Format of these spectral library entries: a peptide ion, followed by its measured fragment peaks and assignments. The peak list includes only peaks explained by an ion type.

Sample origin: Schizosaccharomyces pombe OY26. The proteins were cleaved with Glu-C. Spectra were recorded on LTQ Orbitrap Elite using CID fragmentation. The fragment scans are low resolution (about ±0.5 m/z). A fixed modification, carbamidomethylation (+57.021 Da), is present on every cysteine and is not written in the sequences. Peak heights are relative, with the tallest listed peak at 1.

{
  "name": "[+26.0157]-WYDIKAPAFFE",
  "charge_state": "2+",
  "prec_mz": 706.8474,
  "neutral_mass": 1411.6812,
  "mz": [295.1,348.1,376.2,424.1,442.3,491.2,492.4,559.9,604.3,605.4,610.3,611.3,633.3,681.3,732.4,785.5,803.4,809.4,810.4,922.6,923.5,971.5,972.6,1037.6,1038.5,1118.5,1119.6,1200.6,1201.8,1265.7],
  "intensity": [0.395,0.137,0.215,0.065,0.062,0.281,0.067,0.114,0.157,0.070,0.687,0.174,0.466,0.148,0.176,0.152,0.406,0.475,0.166,0.197,0.101,0.176,0.064,1.000,0.454,0.390,0.258,0.388,0.227,0.140],
  "ann": ["y2","a2","b2","y3-H2O","y3","b3","b3 M+1","b9(2+)","b4","b4 M+1","y5","y5 M+1","b10(2+)","y6","b5","b6-H2O","b6","y7","y7 M+1","y8","y8 M+1","b8","b8 M+1","y9","y9 M+1","b9","b9 M+1","y10","y10 M+1","b10"]
}
Match confidence: 85%

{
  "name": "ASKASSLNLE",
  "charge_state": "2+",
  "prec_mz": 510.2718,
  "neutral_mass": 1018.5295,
  "mz": [148.1,261.1,287.1,340.1,358.1,375.2,436.9,445.2,446.3,474.8,532.3,558.3,575.3,576.3,627.3,645.3,646.3,662.4,733.4,741.3,742.3,759.3,760.4,854.4,855.4,861.4,872.5,873.5],
  "intensity": [0.134,0.444,0.154,0.128,0.245,0.264,0.563,0.573,0.077,0.140,0.154,0.140,0.254,0.084,0.156,0.664,0.135,0.143,0.164,0.081,0.159,1.000,0.271,0.102,0.130,0.141,0.721,0.224],
  "ann": ["y1","y2","b3","b4-H2O","b4 or y3-NH3","y3","b9(2+)","b5","b5 M+1","y9(2+)","b6","y5-NH3","y5","y5 M+1","b7-H2O","b7","b7 M+1","y6","y7","b8-H2O","b8-NH3","b8","b8 M+1","b9-H2O","b9-NH3","y8","b9","b9 M+1"]
}
Match confidence: 99%

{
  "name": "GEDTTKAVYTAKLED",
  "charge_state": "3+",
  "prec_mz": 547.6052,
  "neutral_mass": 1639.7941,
  "mz": [187.2,392.7,420.5,504.3,575.4,611.0,632.5,676.4,677.4,690.0,703.4,719.1,728.1,745.5,754.7,802.5,839.5],
  "intensity": [0.113,0.063,0.167,0.105,0.335,0.080,0.072,0.337,0.107,0.168,0.132,1.000,0.831,0.088,0.639,0.247,0.189],
  "ann": ["b2","b8-H2O(2+)","y7(2+)","y4 or b5","y5","y11-H2O(2+)","b6","y6","y6 M+1","b13(2+)","b7","y13-H2O(2+)","y13(2+)","b14-H2O(2+)","b14(2+)","b8","y7"]
}
Match confidence: 99%